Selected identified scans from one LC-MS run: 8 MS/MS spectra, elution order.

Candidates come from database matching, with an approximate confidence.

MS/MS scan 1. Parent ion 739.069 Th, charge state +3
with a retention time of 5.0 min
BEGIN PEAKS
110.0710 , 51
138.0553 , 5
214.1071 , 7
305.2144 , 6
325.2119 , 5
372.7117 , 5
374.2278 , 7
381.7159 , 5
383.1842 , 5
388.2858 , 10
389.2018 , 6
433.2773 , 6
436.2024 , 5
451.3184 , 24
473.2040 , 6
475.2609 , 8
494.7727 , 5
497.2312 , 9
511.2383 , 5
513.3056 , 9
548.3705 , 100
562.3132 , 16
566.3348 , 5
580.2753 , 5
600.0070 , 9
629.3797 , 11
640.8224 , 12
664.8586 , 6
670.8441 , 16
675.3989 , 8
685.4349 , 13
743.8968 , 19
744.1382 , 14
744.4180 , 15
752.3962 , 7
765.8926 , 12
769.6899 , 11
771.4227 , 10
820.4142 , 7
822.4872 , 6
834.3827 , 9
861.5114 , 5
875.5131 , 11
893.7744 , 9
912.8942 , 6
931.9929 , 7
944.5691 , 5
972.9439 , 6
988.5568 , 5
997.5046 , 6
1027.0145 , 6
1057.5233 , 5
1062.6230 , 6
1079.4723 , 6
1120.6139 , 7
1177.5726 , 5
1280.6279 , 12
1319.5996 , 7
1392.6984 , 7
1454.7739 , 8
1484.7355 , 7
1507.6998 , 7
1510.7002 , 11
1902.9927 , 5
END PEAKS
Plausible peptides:
1) [TMTpro]-QEISIMNC[Carbamidomethyl]LHHPK[TMTpro], 0.99
Molecular formula: C84[13C]14H161N23[15N]4O26S2 | Explained intensity: 45% | Organism: Homo sapiens
Explained peaks: {"110.0710": "immonium H", "305.2144": "tag ion", "433.2773": "b1", "451.3184": "y1", "548.3705": "y2", "562.3132": "b2", "670.8441": "y8++", "675.3989": "b3", "685.4349": "y3", "744.4180": "b4-H2O", "765.8926": "b10++", "822.4872": "y4", "875.5131": "b5", "1280.6279": "b8"}

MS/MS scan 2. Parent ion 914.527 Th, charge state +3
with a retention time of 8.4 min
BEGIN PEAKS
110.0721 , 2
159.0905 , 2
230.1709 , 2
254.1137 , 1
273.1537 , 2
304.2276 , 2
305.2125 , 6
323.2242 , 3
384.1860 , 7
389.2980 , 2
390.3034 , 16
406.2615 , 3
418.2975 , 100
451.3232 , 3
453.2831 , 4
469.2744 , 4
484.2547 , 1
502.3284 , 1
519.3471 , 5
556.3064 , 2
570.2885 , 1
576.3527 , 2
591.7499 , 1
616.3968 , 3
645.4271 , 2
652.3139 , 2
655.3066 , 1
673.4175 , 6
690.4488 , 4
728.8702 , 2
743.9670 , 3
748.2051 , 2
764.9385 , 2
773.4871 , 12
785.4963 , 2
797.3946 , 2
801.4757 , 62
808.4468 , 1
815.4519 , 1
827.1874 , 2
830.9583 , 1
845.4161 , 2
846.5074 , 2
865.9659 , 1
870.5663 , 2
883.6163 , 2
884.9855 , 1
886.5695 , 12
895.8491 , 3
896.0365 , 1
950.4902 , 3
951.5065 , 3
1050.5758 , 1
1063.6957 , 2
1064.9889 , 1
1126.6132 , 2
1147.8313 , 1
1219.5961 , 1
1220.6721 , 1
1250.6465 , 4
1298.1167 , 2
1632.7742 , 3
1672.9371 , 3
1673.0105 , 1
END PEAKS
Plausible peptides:
1) [TMTpro]-TITSEDVAEMHNILK[TMTpro]K[TMTpro], 0.90
Molecular formula: C102[13C]21H208N24[15N]6O36S | Explained intensity: 10% | Organism: Homo sapiens
Explained peaks: {"110.0721": "immonium H", "305.2125": "tag ion", "406.2615": "b1", "451.3232": "y1", "519.3471": "b2", "846.5074": "y9++", "883.6163": "y2", "896.0365": "y10++", "951.5065": "b6", "1050.5758": "b7", "1250.6465": "b9", "1632.7742": "b12"}

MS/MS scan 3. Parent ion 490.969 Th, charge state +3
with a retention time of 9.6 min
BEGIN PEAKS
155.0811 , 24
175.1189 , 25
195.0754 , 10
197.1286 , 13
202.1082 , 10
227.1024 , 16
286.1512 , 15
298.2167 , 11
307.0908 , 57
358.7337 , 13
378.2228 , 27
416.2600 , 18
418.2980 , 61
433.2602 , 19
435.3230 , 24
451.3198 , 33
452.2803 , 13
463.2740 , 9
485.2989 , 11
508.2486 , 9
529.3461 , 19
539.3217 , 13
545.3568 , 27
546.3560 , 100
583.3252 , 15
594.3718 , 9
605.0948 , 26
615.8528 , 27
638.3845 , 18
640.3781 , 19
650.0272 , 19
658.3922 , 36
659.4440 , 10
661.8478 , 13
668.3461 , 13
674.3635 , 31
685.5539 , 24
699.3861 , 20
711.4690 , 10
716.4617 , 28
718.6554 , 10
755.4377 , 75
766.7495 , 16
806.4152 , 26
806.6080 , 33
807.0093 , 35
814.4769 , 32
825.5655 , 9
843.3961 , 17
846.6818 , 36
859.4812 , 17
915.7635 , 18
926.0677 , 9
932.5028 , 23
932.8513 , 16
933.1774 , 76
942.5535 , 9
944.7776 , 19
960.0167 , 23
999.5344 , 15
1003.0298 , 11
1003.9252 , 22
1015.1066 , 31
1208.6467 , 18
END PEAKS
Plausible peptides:
1) [TMTpro]-LQLGPEILQR, 0.99
Molecular formula: C60[13C]7H116N16[15N]2O18 | Explained intensity: 31% | Organism: Homo sapiens
Explained peaks: {"175.1189": "y1", "286.1512": "y2-NH3", "378.2228": "y6++", "416.2600": "y3", "418.2980": "b1", "463.2740": "y8++", "485.2989": "p-NH3+++", "529.3461": "y4", "546.3560": "b2", "640.3781": "y5-H2O", "658.3922": "y5", "659.4440": "b3", "716.4617": "b4", "755.4377": "y6", "942.5535": "b6"}

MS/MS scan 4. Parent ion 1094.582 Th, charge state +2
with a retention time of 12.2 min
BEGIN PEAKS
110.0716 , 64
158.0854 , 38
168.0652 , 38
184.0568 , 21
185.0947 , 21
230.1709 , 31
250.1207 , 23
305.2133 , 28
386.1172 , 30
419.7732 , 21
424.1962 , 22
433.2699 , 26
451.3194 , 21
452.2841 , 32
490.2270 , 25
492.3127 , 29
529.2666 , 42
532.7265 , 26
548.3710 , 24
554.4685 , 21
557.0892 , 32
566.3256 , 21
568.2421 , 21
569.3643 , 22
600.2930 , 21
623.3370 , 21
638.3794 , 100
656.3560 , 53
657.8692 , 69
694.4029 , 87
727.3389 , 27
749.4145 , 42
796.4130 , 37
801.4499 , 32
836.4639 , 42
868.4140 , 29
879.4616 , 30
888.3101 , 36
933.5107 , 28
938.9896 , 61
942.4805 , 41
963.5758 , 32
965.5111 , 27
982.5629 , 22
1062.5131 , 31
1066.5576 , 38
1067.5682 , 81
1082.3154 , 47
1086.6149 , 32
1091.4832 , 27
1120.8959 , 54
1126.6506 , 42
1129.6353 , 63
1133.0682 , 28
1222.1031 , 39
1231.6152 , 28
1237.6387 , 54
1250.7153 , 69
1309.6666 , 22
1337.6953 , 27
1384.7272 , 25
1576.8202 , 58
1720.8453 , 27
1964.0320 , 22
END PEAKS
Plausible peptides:
1) [TMTpro]-FNYGFEYLGVQDK[TMTpro], 0.90
Molecular formula: C91[13C]14H152N18[15N]4O28 | Explained intensity: 14% | Organism: Homo sapiens
Explained peaks: {"305.2133": "tag ion", "451.3194": "y1", "452.2841": "b1", "566.3256": "b2", "694.4029": "y3", "963.5758": "y6", "1062.5131": "b6", "1126.6506": "y7", "1384.7272": "y9-H2O"}

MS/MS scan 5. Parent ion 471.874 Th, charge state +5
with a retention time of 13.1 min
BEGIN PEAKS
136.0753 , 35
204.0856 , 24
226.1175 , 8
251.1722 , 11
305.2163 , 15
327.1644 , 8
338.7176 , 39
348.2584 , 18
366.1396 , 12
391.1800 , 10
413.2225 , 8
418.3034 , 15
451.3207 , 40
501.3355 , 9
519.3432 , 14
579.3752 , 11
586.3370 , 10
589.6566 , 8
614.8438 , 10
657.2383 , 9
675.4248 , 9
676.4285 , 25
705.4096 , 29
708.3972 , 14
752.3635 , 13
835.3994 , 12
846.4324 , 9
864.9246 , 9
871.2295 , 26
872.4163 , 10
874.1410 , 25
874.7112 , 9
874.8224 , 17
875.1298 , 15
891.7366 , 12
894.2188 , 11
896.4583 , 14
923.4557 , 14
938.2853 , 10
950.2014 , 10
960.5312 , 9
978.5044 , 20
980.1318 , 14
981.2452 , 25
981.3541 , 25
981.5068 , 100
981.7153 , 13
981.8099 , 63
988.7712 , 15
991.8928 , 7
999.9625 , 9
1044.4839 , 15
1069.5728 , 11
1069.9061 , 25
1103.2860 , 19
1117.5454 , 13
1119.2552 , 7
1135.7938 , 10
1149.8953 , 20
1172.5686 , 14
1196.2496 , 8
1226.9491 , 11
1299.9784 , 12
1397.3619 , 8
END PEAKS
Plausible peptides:
1) [TMTpro]-ITADLLSNGIDVYPQK[TMTpro], 0.90
Molecular formula: C94[13C]14H177N21[15N]4O32 | Explained intensity: 19% | Organism: Homo sapiens
Explained peaks: {"136.0753": "immonium Y", "338.7176": "y3++", "451.3207": "y1", "501.3355": "b2-H2O", "519.3432": "b2", "579.3752": "y2", "676.4285": "y3", "705.4096": "b4"}

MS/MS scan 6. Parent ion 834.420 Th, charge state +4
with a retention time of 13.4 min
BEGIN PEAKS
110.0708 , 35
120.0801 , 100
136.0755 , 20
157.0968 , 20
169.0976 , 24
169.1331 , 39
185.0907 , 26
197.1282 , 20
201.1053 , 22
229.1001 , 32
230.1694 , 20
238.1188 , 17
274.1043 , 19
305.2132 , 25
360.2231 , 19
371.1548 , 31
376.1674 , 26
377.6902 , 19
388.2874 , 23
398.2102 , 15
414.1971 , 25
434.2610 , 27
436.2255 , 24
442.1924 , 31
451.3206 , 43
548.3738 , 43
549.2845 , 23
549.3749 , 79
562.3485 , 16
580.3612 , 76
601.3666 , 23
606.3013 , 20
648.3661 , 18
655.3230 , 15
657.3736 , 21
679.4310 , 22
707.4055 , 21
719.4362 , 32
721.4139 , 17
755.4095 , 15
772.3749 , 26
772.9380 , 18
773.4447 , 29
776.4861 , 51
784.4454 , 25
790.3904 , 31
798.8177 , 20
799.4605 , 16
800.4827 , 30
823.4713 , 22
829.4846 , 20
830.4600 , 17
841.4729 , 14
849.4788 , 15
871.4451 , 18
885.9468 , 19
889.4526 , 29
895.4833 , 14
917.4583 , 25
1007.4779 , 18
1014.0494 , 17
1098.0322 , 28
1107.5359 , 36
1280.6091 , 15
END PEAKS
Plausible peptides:
1) [TMTpro]-EDGPSVFGSFFLQHC[Carbamidomethyl]VTMNTPVEK[TMTpro], 0.90
Molecular formula: C137[13C]14H230N32[15N]4O44S2 | Explained intensity: 34% | Organism: Homo sapiens
Explained peaks: {"110.0708": "immonium H", "120.0801": "immonium F", "305.2132": "tag ion", "434.2610": "b1", "451.3206": "y1", "549.2845": "b2", "562.3485": "y2-H2O", "580.3612": "y2", "606.3013": "b3", "679.4310": "y3", "772.3749": "b5-H2O", "776.4861": "y4", "790.3904": "b5", "871.4451": "b6-H2O", "889.4526": "b6", "1098.0322": "b17-H2O++"}

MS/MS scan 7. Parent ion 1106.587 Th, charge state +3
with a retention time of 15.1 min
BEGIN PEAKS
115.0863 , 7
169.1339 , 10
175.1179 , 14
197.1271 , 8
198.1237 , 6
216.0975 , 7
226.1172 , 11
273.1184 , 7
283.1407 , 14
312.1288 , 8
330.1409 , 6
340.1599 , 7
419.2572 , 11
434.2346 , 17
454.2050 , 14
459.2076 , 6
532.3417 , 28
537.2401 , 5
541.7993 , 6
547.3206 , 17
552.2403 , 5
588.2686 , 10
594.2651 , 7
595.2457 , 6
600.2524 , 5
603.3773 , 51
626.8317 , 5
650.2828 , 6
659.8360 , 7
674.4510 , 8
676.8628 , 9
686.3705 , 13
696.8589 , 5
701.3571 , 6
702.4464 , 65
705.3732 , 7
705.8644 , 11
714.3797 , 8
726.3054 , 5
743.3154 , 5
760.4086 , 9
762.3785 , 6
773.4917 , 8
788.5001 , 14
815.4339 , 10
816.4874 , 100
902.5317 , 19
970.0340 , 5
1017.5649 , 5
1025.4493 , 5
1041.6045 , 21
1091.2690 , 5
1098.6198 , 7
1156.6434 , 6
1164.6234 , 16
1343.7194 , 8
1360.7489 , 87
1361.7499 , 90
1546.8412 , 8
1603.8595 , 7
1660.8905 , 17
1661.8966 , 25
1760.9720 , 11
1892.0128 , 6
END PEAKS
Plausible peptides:
1) [TMTpro]-NLAVNPQGGNTGMVGGSVPVFDEIILSTAR, 0.99
Molecular formula: C138[13C]7H238N38[15N]2O46S | Explained intensity: 78% | Organism: Homo sapiens
Explained peaks: {"169.1339": "internal VP-CO", "175.1179": "y1", "197.1271": "internal VP", "198.1237": "internal PQ-CO", "216.0975": "internal NT", "226.1172": "internal PQ", "273.1184": "internal GNT", "283.1407": "internal PQG", "330.1409": "internal GGNT", "340.1599": "internal NPQ", "419.2572": "b1", "434.2346": "y4", "454.2050": "internal PQGGN", "532.3417": "b2", "547.3206": "y5", "588.2686": "internal PVFDE", "603.3773": "b3", "674.4510": "a4", "702.4464": "b4", "773.4917": "y7", "788.5001": "a5", "816.4874": "b5", "902.5317": "y8", "1017.5649": "y9", "1041.6045": "b7", "1098.6198": "b8", "1164.6234": "y10", "1343.7194": "y12-NH3", "1360.7489": "y12", "1361.7499": "y12 M+1", "1546.8412": "y14", "1603.8595": "y15", "1660.8905": "y16", "1661.8966": "y16 M+1"}

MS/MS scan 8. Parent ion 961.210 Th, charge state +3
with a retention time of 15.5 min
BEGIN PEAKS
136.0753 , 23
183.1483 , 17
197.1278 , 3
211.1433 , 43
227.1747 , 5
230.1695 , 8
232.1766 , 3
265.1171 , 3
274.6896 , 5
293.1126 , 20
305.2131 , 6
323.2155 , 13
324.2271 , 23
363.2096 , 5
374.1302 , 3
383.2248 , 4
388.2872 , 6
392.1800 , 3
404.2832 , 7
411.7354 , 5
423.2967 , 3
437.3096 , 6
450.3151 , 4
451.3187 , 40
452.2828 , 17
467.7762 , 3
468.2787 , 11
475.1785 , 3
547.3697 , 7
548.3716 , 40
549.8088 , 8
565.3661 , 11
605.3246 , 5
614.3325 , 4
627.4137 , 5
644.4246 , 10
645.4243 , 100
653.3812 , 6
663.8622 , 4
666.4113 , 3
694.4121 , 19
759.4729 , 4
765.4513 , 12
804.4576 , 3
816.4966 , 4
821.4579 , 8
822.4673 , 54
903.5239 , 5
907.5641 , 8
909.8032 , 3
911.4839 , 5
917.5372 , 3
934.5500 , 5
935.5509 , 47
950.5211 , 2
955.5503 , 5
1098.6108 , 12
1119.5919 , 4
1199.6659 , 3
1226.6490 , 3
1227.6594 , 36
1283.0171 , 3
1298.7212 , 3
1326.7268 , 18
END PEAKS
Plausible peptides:
1) [TMTpro]-FLEAGIYEVPIIITDSGNPPK[TMTpro], 0.99
Molecular formula: C122[13C]14H215N25[15N]4O38 | Explained intensity: 81% | Organism: Homo sapiens
Explained peaks: {"136.0753": "immonium Y", "183.1483": "internal PI-CO", "197.1278": "internal VP", "211.1433": "internal PI", "227.1747": "internal II", "265.1171": "internal YE-CO", "274.6896": "y2++", "293.1126": "internal YE", "305.2131": "tag ion", "323.2155": "y3++", "324.2271": "internal PII", "374.1302": "internal DSGN", "392.1800": "internal YEV", "423.2967": "internal VPII", "437.3096": "internal PIII", "451.3187": "y1", "452.2828": "b1", "548.3716": "y2", "565.3661": "b2", "627.4137": "y3-H2O", "645.4243": "y3", "666.4113": "a3", "694.4121": "b3", "759.4729": "y4", "765.4513": "b4", "804.4576": "b5-H2O", "816.4966": "y5", "822.4673": "b5", "903.5239": "y6", "917.5372": "b6-H2O", "935.5509": "b6", "1098.6108": "b7", "1119.5919": "y8", "1199.6659": "a8", "1227.6594": "b8", "1326.7268": "b9"}

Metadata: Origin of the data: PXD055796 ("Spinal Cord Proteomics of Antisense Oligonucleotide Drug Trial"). Taxonomy: Homo sapiens. Sample conditions: run type: fraction series; material: spinal cord tissue; extract: high-pH reversed-phase peptide fraction; fraction: 06. Digestion enzyme: trypsin. Instrument: Orbitrap Astral, HCD.